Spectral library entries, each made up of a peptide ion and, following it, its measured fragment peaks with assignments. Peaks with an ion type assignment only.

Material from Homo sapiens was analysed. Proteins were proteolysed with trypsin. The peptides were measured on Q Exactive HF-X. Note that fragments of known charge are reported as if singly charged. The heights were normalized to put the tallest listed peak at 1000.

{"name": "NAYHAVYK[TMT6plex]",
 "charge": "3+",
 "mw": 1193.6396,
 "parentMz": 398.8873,
 "ms2": [[110.071,785,"Imm-H"],[136.076,937,"Imm-Y"],[158.092,151,"a2"],[169.061,12,"b2-NH3"],[181.108,68,"int(HA-CO)"],[186.087,25,"b2"],[209.103,168,"int(HA)"],[230.170,392,"tag ion"],[273.134,56,"int(YH-CO)"],[301.129,186,"int(YH)"],[308.172,28,"int(HAV)"],[359.248,28,"y1-NH3"],[372.166,150,"int(AYH)"],[376.275,1000,"y1"],[469.183,23,"b4-NH3"],[486.209,27,"b4"],[539.339,635,"y2"],[540.219,28,"b5-NH3"],[557.246,16,"b5"],[638.407,164,"y3"],[709.445,205,"y4"],[846.502,44,"y5"]]}
Confidence: very high, 99%

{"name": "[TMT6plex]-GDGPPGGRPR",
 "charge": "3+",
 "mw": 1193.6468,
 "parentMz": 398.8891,
 "ms2": [[112.087,169,"Imm-R-NH3"],[157.109,50,"y1-H2O"],[158.093,94,"y1-NH3"],[175.119,463,"y1"],[230.171,308,"tag ion"],[254.161,47,"y2-H2O"],[255.146,68,"y2-NH3"],[271.152,56,"int(GGR)"],[272.172,95,"y2"],[287.192,31,"b1"],[402.219,422,"b2"],[431.246,104,"a3"],[459.241,1000,"b3"],[468.266,41,"y4-NH3"],[525.290,155,"y5-NH3"],[542.317,60,"y5"],[622.343,437,"y6-NH3"],[639.369,353,"y6"],[736.421,70,"y7"],[793.445,406,"y8"],[1194.655,379,"parent"]]}
Confidence: very high, 99%